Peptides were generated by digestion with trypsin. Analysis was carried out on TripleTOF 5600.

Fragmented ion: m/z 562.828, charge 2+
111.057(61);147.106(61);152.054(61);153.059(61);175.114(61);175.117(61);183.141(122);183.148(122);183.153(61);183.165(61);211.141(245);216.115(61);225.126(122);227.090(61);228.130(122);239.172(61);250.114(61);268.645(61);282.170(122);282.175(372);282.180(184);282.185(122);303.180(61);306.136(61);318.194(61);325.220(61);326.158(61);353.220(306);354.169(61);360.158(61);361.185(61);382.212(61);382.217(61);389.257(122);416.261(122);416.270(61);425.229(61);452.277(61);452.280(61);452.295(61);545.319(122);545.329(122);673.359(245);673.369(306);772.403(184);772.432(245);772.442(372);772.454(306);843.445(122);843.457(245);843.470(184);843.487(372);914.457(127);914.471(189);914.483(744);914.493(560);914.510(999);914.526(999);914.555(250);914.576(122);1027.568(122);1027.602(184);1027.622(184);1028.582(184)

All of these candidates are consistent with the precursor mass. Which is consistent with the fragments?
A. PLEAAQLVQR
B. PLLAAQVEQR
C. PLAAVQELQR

Which one? C, PLAAVQELQR. Matched b and y ions: 5 for A, 5 for B and 12 for C.

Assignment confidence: secure
Fragment ions: 175.117 -> y1 +R; 303.180 -> y2 +Q; 416.261 -> y3 +L; 673.359 -> y5 +QE; 772.432 -> y6 +V; 843.470 -> y7 +A; 914.510 -> y8 +A; 1027.602 -> y9 +L; 211.141 -> b2 +PL; 282.180 -> b3 +A; 353.220 -> b4 +A; 452.280 -> b5 +V; 183.148 -> a2